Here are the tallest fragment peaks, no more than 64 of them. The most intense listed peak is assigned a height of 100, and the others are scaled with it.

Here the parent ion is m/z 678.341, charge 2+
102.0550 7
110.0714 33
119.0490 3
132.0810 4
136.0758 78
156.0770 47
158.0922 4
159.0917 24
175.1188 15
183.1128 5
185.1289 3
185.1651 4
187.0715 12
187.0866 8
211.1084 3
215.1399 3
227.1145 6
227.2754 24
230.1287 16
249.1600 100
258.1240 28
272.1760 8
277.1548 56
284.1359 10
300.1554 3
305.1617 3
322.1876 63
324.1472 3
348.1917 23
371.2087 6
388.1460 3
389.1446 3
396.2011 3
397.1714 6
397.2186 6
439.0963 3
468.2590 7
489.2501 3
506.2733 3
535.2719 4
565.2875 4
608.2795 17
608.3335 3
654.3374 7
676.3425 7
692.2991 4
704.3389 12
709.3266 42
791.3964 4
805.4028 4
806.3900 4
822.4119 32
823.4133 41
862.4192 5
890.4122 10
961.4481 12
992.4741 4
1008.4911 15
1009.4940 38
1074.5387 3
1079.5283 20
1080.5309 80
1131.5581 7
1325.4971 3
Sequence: YIAWITGNDFR (almost certain, 99%)
Modified residues: none; Elemental formula: C64H90N16O17; Monoisotopic mass: 1354.6670 Da; Matched intensity: 54%; Neutral mass: 1354.667 Da; Specificity: one end was not made by the enzyme; Residues the ladder does not order: Y1-I2, G7-D9
Peak annotations:
102.0550 7 ?
110.0714 33 ?
119.0490 3 ?
132.0810 4 ?
136.0758 78 immonium Y
156.0770 47 ?
158.0922 4 y1-NH3
159.0917 24 immonium W
175.1188 15 y1
183.1128 5 ?
185.1289 3 internal IA
185.1651 4 ?
187.0715 12 ?
187.0866 8 ?
211.1084 3 ?
215.1399 3 internal IT
227.1145 6 ?
227.2754 24 ?
230.1287 16 internal AW-CO
249.1600 100 a2
258.1240 28 internal AW
272.1760 8 ?
277.1548 56 b2
284.1359 10 ?
300.1554 3 ?
305.1617 3 y2-NH3
322.1876 63 y2
324.1472 3 ?
348.1917 23 b3
371.2087 6 internal IAW
388.1460 3 internal TGND
389.1446 3 ?
396.2011 3 ?
397.1714 6 ?
397.2186 6 ?
439.0963 3 ?
468.2590 7 ?
489.2501 3 ?
506.2733 3 ?
535.2719 4 ?
565.2875 4 ?
608.2795 17 y5
608.3335 3 ?
654.3374 7 ?
676.3425 7 ?
692.2991 4 y6-NH3
704.3389 12 ?
709.3266 42 y6
791.3964 4 ?
805.4028 4 ?
806.3900 4 ?
822.4119 32 y7
823.4133 41 ?
862.4192 5 ?
890.4122 10 ?
961.4481 12 ?
992.4741 4 ?
1008.4911 15 y8
1009.4940 38 ?
1074.5387 3 ?
1079.5283 20 y9
1080.5309 80 ?
1131.5581 7 ?
1325.4971 3 ?

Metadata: Proteins were cut into peptides with trypsin. The technique used to fragment the peptides was HCD.